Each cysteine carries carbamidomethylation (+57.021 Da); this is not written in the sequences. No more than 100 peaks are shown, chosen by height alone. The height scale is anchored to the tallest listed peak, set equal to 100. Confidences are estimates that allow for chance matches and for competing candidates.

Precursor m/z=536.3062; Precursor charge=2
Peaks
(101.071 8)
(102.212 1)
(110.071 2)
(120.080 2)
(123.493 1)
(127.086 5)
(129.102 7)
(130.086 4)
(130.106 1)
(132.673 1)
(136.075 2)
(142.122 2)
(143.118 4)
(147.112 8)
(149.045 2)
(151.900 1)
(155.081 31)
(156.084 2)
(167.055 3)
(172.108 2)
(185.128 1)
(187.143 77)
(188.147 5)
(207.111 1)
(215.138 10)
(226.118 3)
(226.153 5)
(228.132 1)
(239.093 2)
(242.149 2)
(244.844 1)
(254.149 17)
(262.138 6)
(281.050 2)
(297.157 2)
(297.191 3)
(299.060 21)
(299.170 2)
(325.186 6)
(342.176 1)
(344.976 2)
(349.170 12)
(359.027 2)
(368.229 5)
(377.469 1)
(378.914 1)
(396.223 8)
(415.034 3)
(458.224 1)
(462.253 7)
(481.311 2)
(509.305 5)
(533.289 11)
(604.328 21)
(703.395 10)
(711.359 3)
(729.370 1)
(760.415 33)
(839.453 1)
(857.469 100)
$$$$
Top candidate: TLPGVAALSDK, high
Molecular formula: C47H82N12O16; Explained intensity: 82%; Cleavages seen: 9 of 10; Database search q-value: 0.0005; Residues whose order the peaks leave open: T1-L2
Labelled peaks:
147.11,y1
262.14,y2
349.17,y3
462.25,y4
533.29,y5
604.33,y6
703.40,y7
760.42,y8
857.47,y9
215.14,b2
129.10,y1-H2O
130.09,y1-NH3
839.45,y9-H2O
187.14,a2
127.09,int PG-CO
155.08,int PG
185.13,int AL
228.13,int GVA
242.15,int VAA
254.15,int PGV
299.17,int GVAA
325.19,int PGVA
396.22,int PGVAA
509.31,int PGVAAL
130.11,y1-H2O iso1
156.08,int PG iso1
188.15,a2 iso1

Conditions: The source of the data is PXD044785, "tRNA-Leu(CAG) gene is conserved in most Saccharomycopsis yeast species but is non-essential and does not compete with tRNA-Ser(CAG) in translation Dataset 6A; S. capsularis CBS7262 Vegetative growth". The sample comes from Saccharomycopsis capsularis. Experimental condition: strain: CBS7262; material: cells; time: vegetative growth, 3 days; medium: YPD agar. Proteolysis: trypsin. What were the spectra measured on? Q Exactive. Multiply charged fragments may be listed at their singly charged m/z, since the data were charge-deconvoluted.